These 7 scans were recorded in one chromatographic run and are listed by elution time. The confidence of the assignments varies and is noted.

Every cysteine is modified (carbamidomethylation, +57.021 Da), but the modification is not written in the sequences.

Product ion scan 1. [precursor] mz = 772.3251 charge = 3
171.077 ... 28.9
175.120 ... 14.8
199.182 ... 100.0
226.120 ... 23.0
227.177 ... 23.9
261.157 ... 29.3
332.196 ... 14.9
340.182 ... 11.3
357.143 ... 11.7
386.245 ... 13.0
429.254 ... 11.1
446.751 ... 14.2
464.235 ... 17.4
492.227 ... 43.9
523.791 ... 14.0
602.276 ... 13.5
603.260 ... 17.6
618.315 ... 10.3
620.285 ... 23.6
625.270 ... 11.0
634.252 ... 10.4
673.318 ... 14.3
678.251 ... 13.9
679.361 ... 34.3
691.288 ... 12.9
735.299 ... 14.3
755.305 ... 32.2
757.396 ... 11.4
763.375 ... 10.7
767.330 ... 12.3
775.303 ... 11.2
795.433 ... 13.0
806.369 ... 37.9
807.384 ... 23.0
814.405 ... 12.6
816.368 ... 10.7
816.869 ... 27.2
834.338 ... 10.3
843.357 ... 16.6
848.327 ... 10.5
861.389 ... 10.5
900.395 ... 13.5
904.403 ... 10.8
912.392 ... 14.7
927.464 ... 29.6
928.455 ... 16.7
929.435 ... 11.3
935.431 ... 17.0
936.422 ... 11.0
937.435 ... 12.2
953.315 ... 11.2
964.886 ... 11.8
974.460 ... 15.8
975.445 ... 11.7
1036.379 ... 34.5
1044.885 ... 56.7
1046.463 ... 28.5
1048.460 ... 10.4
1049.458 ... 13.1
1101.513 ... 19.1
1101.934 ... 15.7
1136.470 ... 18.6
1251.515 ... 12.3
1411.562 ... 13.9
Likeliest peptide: LLCENHHCDSNEWQCANK, probability 99%
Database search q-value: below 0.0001
Annotation:
261.157: y2
332.196: y3
492.227: y4
620.285: y5
806.369: y6
1049.458: y8
1136.470: y9
1251.515: y10
1411.562: y11
964.886: y15 2+
1044.885: y16 2+
227.177: b2
904.403: b7
755.305: b12 2+
848.327: b13 2+
603.260: y5-NH3
834.338: y13-H2O 2+
1036.379: y16-NH3 2+
199.182: a2

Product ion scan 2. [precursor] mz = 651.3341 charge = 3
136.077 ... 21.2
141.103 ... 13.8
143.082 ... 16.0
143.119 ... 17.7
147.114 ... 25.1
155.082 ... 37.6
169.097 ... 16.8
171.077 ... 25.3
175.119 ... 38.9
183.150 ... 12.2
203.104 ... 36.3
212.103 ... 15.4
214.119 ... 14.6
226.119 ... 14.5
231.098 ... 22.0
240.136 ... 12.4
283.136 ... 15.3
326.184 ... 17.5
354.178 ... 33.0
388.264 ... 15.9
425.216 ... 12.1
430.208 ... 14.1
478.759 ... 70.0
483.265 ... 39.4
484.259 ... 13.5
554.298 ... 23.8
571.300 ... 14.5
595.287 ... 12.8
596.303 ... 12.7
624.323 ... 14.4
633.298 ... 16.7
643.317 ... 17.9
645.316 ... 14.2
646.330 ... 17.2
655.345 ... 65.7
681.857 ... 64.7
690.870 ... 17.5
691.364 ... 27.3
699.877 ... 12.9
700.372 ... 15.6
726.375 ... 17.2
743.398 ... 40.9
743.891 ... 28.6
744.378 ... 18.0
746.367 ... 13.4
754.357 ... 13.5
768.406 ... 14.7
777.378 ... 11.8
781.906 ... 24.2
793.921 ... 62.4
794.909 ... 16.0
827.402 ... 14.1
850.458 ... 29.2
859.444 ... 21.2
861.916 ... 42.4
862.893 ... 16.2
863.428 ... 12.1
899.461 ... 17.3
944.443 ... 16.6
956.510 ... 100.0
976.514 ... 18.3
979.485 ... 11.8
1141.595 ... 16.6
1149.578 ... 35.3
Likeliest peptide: GGVDTAAAPAGGAPPAHAPGPGR, probability 99%
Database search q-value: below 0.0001
Annotation:
175.119: y1
483.265: y5
554.298: y6
691.364: y7
859.444: y9
956.510: y10
478.759: y10 2+
1141.595: y13
571.300: y13 2+
655.345: y15 2+
690.870: y16 2+
726.375: y17 2+
214.119: b3
643.317: b8
645.316: parent-H2O 3+
212.103: int. GPG
226.119: int. PAG
240.136: int. AAP
354.178: int. PAGGA

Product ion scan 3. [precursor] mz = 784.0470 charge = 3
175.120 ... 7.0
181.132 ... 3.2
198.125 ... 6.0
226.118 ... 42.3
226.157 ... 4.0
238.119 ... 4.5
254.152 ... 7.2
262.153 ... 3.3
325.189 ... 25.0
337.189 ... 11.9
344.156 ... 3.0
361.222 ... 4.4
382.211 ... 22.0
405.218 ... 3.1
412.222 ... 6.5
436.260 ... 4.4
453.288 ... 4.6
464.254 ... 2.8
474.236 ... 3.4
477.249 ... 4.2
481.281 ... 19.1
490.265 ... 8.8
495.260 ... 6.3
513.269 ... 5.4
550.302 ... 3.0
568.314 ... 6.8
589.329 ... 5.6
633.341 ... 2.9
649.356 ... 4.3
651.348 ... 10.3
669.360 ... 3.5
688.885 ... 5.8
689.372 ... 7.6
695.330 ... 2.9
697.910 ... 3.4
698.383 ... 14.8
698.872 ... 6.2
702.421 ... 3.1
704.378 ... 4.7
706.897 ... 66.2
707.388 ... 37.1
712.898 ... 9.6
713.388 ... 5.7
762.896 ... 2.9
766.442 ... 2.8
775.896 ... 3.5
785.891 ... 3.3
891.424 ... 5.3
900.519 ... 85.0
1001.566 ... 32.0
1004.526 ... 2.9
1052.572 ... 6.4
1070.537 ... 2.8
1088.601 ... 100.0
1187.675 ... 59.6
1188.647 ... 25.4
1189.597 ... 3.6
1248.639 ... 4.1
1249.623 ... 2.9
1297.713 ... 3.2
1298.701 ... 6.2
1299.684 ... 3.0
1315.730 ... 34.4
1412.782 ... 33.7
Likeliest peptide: IPMDIM[Oxidation]EQQPFLSDSKPSDR, probability 40% / IPM[Oxidation]DIMEQQPFLSDSKPSDR, probability 20%
Same sequence; the site is what is uncertain.
Annotation, assuming the first:
175.120: y1
474.236: y4
891.424: y8
1248.639: y11

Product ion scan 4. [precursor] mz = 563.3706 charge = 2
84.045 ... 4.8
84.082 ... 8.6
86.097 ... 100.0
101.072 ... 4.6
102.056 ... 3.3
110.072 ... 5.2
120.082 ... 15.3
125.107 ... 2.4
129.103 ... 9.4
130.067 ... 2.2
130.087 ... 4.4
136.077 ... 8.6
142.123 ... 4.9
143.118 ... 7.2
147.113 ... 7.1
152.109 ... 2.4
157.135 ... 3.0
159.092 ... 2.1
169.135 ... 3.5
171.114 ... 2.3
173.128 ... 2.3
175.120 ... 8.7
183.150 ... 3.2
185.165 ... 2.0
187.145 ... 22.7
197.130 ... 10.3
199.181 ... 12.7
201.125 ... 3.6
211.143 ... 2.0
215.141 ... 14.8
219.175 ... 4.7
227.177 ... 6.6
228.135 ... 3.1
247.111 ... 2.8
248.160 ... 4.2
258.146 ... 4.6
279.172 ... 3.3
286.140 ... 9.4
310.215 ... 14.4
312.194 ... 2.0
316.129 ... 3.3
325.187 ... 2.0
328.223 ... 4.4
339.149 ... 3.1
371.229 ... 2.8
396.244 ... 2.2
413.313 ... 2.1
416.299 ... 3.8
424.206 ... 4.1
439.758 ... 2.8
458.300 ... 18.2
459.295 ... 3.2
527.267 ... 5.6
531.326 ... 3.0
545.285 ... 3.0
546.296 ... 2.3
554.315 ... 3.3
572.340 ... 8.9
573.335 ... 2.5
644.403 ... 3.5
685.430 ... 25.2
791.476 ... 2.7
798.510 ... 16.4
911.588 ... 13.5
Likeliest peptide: LTLILNPLTK, probability 99%
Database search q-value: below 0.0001
Annotation:
147.113: y1
248.160: y2
458.300: y4
572.340: y5
685.430: y6
798.510: y7
911.588: y8
215.141: b2
328.223: b3
129.103: y1-H2O
130.087: y1-NH3
197.130: b2-H2O
310.215: b3-H2O
187.145: a2
183.150: int. PL-CO
199.181: int. LI-CO
211.143: int. PL
227.177: int. LI
228.135: int. LN
312.194: int. PLT
325.187: int. LNP
84.082: imm K-NH3
86.097: imm L/I

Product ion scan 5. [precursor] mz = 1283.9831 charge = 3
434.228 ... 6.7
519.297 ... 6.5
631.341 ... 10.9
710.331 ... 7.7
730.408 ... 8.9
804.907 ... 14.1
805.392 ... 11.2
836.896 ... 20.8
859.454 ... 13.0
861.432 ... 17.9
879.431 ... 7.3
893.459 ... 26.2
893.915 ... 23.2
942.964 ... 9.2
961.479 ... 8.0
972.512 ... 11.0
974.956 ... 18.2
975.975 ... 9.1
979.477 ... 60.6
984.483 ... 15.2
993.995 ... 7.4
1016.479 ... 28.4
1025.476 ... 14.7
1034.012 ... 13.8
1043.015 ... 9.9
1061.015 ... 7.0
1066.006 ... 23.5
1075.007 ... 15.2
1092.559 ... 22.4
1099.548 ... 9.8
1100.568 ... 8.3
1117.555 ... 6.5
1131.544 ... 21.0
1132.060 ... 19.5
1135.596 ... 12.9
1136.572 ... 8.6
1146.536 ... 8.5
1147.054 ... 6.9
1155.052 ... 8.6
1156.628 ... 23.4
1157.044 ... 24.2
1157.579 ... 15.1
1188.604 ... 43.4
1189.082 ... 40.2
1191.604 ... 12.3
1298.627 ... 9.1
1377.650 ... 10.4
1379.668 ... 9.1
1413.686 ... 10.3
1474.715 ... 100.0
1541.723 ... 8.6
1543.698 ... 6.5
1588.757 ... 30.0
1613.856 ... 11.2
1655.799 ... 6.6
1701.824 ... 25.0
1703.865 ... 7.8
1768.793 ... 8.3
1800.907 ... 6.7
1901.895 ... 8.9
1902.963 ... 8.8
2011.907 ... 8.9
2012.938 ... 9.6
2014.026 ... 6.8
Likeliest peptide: LGTIRPSSSVM[Oxidation]NM[Oxidation]HEIYTVLNPGEVLPTAFEASEK, probability 90%
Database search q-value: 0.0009
Annotation:
434.228: y4
710.331: y6
979.477: y9
1092.559: y10
1191.604: y11
1377.650: y13
1474.715: y14
1588.757: y15
1701.824: y16
1800.907: y17
1543.698: b14
836.896: b15 2+
974.956: b17 2+
1025.476: b18 2+
1075.007: b19 2+
1131.544: b20 2+
1188.604: b21 2+
1379.668: b25 2+
961.479: y9-H2O
942.964: y18-NH3 2+
1768.793: b16-NH3
1016.479: b18-H2O 2+
1066.006: b19-H2O 2+

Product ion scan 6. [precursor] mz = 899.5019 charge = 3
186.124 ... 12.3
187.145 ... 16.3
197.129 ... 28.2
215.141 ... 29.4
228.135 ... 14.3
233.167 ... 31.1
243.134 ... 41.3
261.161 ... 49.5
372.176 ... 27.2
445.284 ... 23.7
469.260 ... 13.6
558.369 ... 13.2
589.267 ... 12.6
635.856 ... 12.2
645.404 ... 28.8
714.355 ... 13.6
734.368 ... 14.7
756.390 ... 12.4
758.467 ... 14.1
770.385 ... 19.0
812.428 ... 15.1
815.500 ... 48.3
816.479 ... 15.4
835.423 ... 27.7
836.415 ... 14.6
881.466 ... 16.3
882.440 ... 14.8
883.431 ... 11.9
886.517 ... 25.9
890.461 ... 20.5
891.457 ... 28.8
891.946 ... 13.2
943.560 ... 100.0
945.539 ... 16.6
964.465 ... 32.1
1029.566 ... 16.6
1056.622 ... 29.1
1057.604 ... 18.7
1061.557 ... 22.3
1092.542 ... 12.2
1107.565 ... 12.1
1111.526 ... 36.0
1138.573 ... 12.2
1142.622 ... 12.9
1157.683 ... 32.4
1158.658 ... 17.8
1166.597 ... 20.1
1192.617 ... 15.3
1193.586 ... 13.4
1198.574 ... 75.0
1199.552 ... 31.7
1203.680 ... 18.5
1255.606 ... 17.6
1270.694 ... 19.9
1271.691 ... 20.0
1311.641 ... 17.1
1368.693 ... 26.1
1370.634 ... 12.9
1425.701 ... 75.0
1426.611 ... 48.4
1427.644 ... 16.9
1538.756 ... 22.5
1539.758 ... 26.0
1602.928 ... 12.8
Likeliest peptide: IEELSVVNHAYNGLTLGAGLSLAQVK, probability 90%
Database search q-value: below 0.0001
Annotation:
445.284: y4
558.369: y5
645.404: y6
758.467: y7
815.500: y8
943.560: y10
1056.622: y11
1157.683: y12
243.134: b2
372.176: b3
1539.758: b14
770.385: b14 2+
1061.557: b21-NH3 2+
215.141: a2

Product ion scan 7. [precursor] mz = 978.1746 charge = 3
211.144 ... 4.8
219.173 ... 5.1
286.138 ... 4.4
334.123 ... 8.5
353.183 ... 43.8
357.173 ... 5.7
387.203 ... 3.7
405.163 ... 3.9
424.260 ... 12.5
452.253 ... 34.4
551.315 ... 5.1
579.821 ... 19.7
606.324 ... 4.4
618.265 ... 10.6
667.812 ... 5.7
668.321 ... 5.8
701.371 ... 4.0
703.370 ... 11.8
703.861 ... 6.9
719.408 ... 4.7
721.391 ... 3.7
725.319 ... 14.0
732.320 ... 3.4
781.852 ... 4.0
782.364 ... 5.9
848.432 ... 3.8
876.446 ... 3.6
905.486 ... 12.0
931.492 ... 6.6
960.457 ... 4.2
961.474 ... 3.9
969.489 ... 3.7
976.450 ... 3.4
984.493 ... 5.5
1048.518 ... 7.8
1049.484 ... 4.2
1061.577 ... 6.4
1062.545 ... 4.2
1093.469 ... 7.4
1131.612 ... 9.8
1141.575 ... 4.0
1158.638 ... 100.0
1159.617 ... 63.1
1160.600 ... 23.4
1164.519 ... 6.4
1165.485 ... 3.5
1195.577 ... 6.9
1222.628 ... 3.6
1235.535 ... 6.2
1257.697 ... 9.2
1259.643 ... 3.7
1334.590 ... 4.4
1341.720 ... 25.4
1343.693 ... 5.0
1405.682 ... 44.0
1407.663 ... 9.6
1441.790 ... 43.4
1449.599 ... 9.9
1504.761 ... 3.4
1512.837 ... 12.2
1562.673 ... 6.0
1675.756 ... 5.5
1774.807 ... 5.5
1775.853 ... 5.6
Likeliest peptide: DNEDGPQHTVAAVDLLVPGVGELFGGGLR, probability 90%
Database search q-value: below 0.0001
Annotation:
719.408: y7
905.486: y9
1061.577: y11
1158.638: y12
579.821: y12 2+
1257.697: y13
1093.469: b10
1235.535: b12
618.265: b12 2+
1334.590: b13
667.812: b13 2+
1449.599: b14
725.319: b14 2+
781.852: b15 2+
1343.693: y27-NH3 2+

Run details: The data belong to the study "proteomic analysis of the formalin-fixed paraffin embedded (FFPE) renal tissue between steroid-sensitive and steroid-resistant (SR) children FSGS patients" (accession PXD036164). Sample: Homo sapiens. Conditions of this sample: material: kidney biopsy, formalin-fixed paraffin-embedded; clinical group: focal segmental glomerulosclerosis (children). Digestion protease: trypsin. The fragmentation method was HCD, and the measurements were made on Q Exactive HF.